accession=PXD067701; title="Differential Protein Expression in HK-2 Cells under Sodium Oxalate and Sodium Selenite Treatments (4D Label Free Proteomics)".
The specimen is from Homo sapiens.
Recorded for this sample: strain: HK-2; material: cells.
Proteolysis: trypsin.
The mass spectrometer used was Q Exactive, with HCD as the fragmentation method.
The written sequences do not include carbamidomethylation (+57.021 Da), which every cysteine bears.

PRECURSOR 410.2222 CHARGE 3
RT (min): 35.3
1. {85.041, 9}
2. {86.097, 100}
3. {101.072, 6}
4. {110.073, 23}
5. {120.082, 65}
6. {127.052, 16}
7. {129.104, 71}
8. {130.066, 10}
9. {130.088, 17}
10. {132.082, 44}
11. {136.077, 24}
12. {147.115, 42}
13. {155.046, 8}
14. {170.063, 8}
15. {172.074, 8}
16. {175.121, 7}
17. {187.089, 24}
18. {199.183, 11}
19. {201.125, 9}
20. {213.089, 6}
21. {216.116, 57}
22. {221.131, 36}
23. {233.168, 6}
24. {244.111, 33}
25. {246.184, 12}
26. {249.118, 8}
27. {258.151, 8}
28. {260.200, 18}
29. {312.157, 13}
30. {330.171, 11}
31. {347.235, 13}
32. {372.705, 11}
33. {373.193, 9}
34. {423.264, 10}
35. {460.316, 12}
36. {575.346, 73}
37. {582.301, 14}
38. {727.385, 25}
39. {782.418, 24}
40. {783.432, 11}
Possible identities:
1) GNFKPDFYLK, probability 99%
Modified residues: none
Chemical formula: C60H85N13O15
Calculated mass: 1227.6288 Da
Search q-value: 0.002
Species: Homo sapiens
Order not fixed by the main ion series: G1-N2, F3-K4, P5-F7
Matched peaks:
86.097	L/I immonium
129.104	y(1)-H2O
120.082	F immonium
147.115	y(1)
782.418	y(6)
136.077	Y immonium
260.200	y(2)
130.088	y(1)-NH3
423.264	y(3)
172.074	b(2)
155.046	b(2)-NH3